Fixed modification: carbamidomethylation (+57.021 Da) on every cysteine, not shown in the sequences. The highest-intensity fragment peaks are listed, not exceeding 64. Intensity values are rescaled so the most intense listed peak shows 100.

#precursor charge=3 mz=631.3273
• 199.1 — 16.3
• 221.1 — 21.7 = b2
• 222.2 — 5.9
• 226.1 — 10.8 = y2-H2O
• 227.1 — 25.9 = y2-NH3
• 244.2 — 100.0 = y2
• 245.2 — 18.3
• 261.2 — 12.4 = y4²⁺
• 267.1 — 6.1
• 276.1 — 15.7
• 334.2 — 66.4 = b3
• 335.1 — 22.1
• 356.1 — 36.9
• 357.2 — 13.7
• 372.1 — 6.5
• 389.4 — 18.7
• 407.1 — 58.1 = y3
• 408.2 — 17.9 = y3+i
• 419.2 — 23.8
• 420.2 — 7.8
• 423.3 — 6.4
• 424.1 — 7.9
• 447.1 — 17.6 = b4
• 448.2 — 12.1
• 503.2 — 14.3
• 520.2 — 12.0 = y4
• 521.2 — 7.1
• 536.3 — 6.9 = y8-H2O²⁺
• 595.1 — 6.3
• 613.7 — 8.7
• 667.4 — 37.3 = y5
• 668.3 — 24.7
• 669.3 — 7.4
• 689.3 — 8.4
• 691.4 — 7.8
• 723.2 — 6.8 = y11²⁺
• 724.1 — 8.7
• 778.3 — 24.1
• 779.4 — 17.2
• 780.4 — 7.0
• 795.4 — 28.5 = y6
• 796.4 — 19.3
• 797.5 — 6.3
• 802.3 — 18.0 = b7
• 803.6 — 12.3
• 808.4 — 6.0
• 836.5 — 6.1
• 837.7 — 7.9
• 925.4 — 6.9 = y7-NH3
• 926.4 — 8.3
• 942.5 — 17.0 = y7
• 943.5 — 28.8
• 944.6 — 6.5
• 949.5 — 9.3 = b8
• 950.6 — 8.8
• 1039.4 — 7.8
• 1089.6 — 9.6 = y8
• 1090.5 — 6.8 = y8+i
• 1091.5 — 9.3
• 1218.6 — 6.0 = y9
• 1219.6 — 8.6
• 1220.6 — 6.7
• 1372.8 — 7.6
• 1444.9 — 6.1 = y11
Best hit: YGLIPEEFFQFLYPK selected as M+1
Assignment confidence: very likely, 90%
Molecular formula: C96H131N17O23 | Calculated monoisotopic mass: 1889.9604 Da | Backbone bonds with an ion: 11 of 14 | Species: Homo sapiens | Measured neutral mass: 1890.960 Da (M+1 peak) | Residues whose order the peaks leave open: Y1-G2, P5-E6, P14-K15

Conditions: The analysed material came from Homo sapiens. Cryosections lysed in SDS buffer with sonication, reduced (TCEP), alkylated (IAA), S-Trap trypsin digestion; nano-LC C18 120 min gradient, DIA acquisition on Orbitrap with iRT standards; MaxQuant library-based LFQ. The sample: material: skeletal muscle biopsy; clinical group: healthy (no neuromuscular disorder); extract: whole tissue protein lysate, tryptic digest. Proteins were digested with trypsin. Recorded with HCD fragmentation (instrument: Orbitrap Fusion Lumos). Fragment m/z values are accurate only to about 0.5.